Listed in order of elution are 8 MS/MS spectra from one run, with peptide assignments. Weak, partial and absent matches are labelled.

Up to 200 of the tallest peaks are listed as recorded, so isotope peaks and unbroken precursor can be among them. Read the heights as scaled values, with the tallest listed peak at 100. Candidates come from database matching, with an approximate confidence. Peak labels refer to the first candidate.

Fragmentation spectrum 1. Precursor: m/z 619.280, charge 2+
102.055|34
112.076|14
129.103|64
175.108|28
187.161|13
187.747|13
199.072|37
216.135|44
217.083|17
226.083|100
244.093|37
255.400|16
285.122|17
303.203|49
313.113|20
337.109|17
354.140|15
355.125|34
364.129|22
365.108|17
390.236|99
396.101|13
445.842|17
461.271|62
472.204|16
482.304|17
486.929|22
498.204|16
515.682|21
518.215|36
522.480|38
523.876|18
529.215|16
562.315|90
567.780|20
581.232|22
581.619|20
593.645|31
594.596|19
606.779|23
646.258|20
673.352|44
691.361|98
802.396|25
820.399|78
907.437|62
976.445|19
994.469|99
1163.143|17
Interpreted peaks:
m/z 303.203: y2 +K[+27.9949]K
m/z 390.236: y3 +S
m/z 461.271: y4 +A
m/z 562.315: y5 +T
m/z 691.361: y6 +E
m/z 820.399: y7 +E
m/z 907.437: y8 +S
m/z 994.469: y9 +S
m/z 244.093: b2 +EN
m/z 129.103: y1-H2O
m/z 673.352: y6-H2O
m/z 802.396: y7-H2O
m/z 226.083: b2-H2O
m/z 313.113: b3-H2O
m/z 102.055: a1
m/z 199.072: internal SE-H2O
m/z 217.083: internal SE
Candidates: {"ENSSEETASK[+27.9949]K": 0.75, "ENSSEETASKK[+27.9949]": 0.15}
Positional isomers that this scan does not fully resolve.
Source protein: Dihydrolipoyllysine-residue succinyltransferase component of 2-oxoglutarate dehydrogenase complex, mitochondrial (KGD2, P19262)
Residues: 178-188
Taxon: Saccharomyces cerevisiae
Observed mass: 1236.545 Da

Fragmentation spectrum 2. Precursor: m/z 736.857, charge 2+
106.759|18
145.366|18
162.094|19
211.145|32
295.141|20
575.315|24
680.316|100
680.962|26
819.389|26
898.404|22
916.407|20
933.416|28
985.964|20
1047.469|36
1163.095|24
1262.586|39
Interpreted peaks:
m/z 575.315: y5
m/z 819.389: y7 +N[+0.9840]E
m/z 933.416: y8 +N
m/z 1047.469: y9 +N
m/z 1262.586: y11 +SQ
m/z 680.316: y12++ +P
m/z 211.145: b2 +LP
m/z 898.404: b8
m/z 916.407: y8-NH3
Candidates: {"LPSQNNN[+0.9840]EAQQTK": 0.70, "LPSQNNNEAQ[+0.9840]QTK": 0.05, "LPSQNNNEAQQ[+0.9840]TK": 0.05}
Positional isomers that this scan does not fully resolve.
Observed mass: 1471.699 Da

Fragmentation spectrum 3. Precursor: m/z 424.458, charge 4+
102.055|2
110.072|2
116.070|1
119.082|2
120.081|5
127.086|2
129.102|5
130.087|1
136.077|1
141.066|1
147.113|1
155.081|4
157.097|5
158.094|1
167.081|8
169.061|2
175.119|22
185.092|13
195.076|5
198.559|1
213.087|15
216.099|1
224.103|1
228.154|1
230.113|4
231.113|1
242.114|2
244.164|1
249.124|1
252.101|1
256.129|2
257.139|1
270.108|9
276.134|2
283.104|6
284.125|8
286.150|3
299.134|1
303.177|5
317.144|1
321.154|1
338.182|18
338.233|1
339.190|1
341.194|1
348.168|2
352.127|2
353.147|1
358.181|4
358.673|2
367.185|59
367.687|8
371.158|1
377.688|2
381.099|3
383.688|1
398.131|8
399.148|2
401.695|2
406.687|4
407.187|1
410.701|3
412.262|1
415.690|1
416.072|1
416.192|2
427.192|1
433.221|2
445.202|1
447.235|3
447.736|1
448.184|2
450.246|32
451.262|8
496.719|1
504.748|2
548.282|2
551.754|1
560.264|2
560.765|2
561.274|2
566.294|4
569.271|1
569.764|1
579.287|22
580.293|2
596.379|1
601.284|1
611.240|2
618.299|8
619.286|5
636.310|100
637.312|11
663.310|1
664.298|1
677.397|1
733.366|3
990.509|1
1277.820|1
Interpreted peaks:
m/z 147.113: y1 +K
m/z 341.194: y2 +H[+57.0215]
m/z 618.299: y4 +YN
m/z 447.235: y6++ +FK
m/z 504.748: y7++ +D
m/z 569.271: y8++ +E
m/z 733.366: y11++ +SQI
m/z 230.113: b2 +TQ
m/z 317.144: b3 +S
m/z 445.202: b4 +Q
m/z 129.102: y1-H2O
m/z 130.087: y1-NH3
m/z 560.264: y8-H2O++
m/z 213.087: b2-NH3
m/z 299.134: b3-H2O
m/z 427.192: b4-H2O
m/z 102.055: imm E
m/z 110.072: imm H
m/z 120.081: imm F
m/z 136.077: imm Y
m/z 447.736: y6++ M+1
m/z 560.765: y8-H2O++ M+1
Candidates: {"TQSQIEDFKYNH[+57.0215]K": 0.40}
Observed mass: 1693.803 Da

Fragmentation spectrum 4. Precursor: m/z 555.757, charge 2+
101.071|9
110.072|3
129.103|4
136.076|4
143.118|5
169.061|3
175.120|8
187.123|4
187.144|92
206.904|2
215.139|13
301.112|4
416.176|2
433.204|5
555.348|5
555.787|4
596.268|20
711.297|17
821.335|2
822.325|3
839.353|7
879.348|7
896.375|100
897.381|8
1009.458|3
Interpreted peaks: none
Candidates: no confident match
Observed mass: 1109.499 Da

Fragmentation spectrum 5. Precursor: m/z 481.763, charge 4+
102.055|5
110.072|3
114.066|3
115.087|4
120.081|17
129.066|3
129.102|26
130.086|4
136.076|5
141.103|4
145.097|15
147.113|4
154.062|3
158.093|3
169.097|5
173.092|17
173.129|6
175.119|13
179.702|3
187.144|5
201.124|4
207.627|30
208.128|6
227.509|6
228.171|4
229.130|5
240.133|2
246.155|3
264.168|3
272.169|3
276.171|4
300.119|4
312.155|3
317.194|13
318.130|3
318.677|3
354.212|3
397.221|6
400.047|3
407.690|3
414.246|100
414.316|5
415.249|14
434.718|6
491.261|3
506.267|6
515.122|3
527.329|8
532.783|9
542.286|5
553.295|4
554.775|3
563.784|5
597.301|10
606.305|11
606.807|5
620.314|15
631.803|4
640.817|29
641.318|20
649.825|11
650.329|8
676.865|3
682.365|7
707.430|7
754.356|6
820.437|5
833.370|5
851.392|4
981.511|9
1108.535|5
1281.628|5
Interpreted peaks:
m/z 175.119: y1 +R
m/z 246.155: y2 +A
m/z 317.194: y3 +A
m/z 414.246: y4 +P
m/z 207.627: y4++
m/z 527.329: y5 +L
m/z 264.168: y5++
m/z 173.092: b2 +TA
m/z 682.365: b6
m/z 434.718: b7++ +E[+57.0215]
m/z 981.511: b8 +L
m/z 491.261: b8++
m/z 606.305: b10++ +TE
m/z 649.825: b11++ +S
m/z 158.093: y1-NH3
m/z 229.130: y2-NH3
m/z 397.221: y4-NH3
m/z 532.783: b9-H2O++
m/z 597.301: b10-H2O++
m/z 640.817: b11-H2O++
m/z 145.097: a2
m/z 141.103: internal PA-CO
m/z 169.097: internal PA
m/z 240.133: internal PAA
m/z 276.171: internal FK
m/z 300.119: internal TES-H2O
m/z 318.130: internal TES
m/z 102.055: imm E
m/z 110.072: imm H
m/z 120.081: imm F
m/z 208.128: y4++ M+1
m/z 415.249: y4 M+1
m/z 606.807: b10++ M+1
m/z 641.318: b11-H2O++ M+1
m/z 650.329: b11++ M+1
Candidates: {"TAFKPHE[+57.0215]LTESVLPAAR": 0.35, "TAFK[+57.0215]PHELTESVLPAAR": 0.20, "TAFKPH[+57.0215]ELTESVLPAAR": 0.15}
Positional isomers that this scan does not fully resolve.
Observed mass: 1923.023 Da

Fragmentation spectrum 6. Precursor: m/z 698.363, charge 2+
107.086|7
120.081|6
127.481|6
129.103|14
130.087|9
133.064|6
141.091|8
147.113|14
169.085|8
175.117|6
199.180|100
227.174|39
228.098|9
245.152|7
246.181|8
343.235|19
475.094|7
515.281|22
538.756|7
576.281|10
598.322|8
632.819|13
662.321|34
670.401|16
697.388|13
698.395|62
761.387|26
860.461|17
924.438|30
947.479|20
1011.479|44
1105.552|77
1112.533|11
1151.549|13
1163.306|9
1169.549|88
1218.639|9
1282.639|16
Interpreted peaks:
m/z 147.113: y1 +K
m/z 246.181: y2 +V
m/z 343.235: y3 +P
m/z 515.281: y4 +D[+57.0215]
m/z 662.321: y5 +M[+15.9949]
m/z 761.387: y6 +V
m/z 924.438: y7 +Y
m/z 1011.479: y8 +S
m/z 1112.533: y9 +T
m/z 1169.549: y10 +G
m/z 1282.639: y11 +L
m/z 227.174: b2 +IL
m/z 129.103: y1-H2O
m/z 130.087: y1-NH3
m/z 598.322: y5-CH4SO
m/z 697.388: y6-CH4SO
m/z 947.479: y8-CH4SO
m/z 1105.552: y10-CH4SO
m/z 1151.549: y10-H2O
m/z 576.281: y10-H2O++
m/z 1218.639: y11-CH4SO
m/z 632.819: y11-H2O++
m/z 199.180: a2
Candidates: {"ILGTSYVM[+15.9949]D[+57.0215]PVK": 0.75}
Observed mass: 1394.711 Da

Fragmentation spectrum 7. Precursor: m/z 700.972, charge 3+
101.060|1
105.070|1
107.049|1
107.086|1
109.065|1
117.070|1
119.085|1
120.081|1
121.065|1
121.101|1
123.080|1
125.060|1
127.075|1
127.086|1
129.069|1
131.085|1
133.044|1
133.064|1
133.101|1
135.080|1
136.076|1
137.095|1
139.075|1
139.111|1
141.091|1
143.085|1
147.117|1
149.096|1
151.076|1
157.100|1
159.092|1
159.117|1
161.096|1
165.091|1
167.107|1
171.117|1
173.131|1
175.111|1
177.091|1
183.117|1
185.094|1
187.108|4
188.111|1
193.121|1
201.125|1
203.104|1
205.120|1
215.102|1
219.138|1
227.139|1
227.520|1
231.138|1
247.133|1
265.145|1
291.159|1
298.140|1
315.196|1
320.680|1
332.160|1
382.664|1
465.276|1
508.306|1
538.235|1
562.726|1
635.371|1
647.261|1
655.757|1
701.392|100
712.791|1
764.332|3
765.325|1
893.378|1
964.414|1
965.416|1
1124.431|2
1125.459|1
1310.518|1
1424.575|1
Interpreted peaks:
m/z 538.235: y4
m/z 764.332: y6 +PE
m/z 382.664: y6++
m/z 893.378: y7 +E
m/z 964.414: y8 +A
m/z 1124.431: y9 +C[+57.0215]
m/z 562.726: y9++
m/z 1310.518: y10 +W
m/z 655.757: y10++
m/z 1424.575: y11 +N
m/z 712.791: y11++
m/z 215.102: b2 +DV
m/z 647.261: y10-NH3++
m/z 298.140: b3-H2O
m/z 187.108: a2
m/z 120.081: imm F
m/z 133.044: imm C(cam)
m/z 159.092: imm W
m/z 188.111: a2 M+1
m/z 965.416: y8 M+1
Candidates: {"DVTTFLNWC[+57.0215]AEPEHD[-18.0106]ER": 0.60, "DVTTFLNWC[+57.0215]AEPEHDE[-18.0106]R": 0.30}
Positional isomers that this scan does not fully resolve.
Source protein: Cytochrome c1, heme protein, mitochondrial (CYT1, P07143)
Residues: 250-266
Taxon: Saccharomyces cerevisiae
Observed mass: 2099.894 Da

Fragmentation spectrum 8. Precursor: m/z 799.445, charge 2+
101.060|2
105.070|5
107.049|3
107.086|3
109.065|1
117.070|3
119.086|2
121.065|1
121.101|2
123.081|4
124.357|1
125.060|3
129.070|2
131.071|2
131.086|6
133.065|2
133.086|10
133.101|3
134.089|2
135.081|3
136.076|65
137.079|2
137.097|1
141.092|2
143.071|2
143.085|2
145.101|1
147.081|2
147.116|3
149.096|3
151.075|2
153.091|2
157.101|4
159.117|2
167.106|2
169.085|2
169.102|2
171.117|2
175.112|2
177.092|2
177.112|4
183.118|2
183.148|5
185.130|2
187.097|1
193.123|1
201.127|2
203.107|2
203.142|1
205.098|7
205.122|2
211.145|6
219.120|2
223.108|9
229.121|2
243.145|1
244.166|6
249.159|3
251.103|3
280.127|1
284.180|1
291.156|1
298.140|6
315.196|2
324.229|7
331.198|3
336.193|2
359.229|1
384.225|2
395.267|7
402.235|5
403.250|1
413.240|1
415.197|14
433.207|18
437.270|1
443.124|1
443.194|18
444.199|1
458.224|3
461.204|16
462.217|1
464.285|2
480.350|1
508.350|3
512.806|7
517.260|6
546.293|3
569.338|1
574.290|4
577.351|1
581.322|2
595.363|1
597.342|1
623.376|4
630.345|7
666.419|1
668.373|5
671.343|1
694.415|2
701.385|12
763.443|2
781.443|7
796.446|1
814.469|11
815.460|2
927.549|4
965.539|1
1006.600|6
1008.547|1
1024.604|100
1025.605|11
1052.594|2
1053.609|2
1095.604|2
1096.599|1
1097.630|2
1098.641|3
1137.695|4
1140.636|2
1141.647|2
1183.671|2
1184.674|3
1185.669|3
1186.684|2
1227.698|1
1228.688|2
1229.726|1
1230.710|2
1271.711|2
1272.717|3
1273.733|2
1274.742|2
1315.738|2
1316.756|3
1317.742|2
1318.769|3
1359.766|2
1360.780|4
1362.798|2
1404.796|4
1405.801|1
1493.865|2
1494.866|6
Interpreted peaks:
m/z 244.166: y2 +PK
m/z 331.198: y3 +S
m/z 402.235: y4 +A
m/z 517.260: y5 +D
m/z 630.345: y6 +I
m/z 701.385: y7 +A
m/z 814.469: y8 +L
m/z 927.549: y9 +L
m/z 464.285: y9++
m/z 1024.604: y10 +P
m/z 512.806: y10++
m/z 1137.695: y11 +I
m/z 229.121: b2 +EV
m/z 298.140: b3 +S[-18.0106]
m/z 461.204: b4 +Y
m/z 574.290: b5 +I
m/z 671.343: b6 +P
m/z 384.225: y4-H2O
m/z 1006.600: y10-H2O
m/z 280.127: b3-H2O
m/z 443.194: b4-H2O
m/z 433.207: a4
m/z 546.293: a5
m/z 183.148: internal IP-CO
m/z 185.130: internal LA
m/z 211.145: internal IP
m/z 324.229: internal IPL
m/z 395.267: internal PLLA
m/z 413.240: internal LAID
m/z 508.350: internal PLLAI
m/z 623.376: internal PLLAID
m/z 136.076: imm Y
m/z 137.079: imm Y M+1
m/z 444.199: b4-H2O M+1
m/z 1025.605: y10 M+1
Candidates: {"EVS[-18.0106]YIPLLAIDASPK": 0.75, "E[-18.0106]VSYIPLLAIDASPK": 0.15}
Positional isomers that this scan does not fully resolve.
Source protein: Small ribosomal subunit protein mS43 (MRP1, P10662)
Residues: 264-278
Taxon: Saccharomyces cerevisiae
Observed mass: 1596.875 Da

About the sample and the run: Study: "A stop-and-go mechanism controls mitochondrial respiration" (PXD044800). The sample originates from Saccharomyces cerevisiae. Mitochondria solubilised in digitonin for blue-native PAGE slices, or in Laemmli buffer for SDS-PAGE sections; in-gel tryptic digestion; nano-LC C18 reversed phase; Orbitrap Exploris 480, positive mode, data-dependent HCD MS/MS, label-free. Protease for the digest: trypsin. Spectra were acquired on Orbitrap Exploris 480.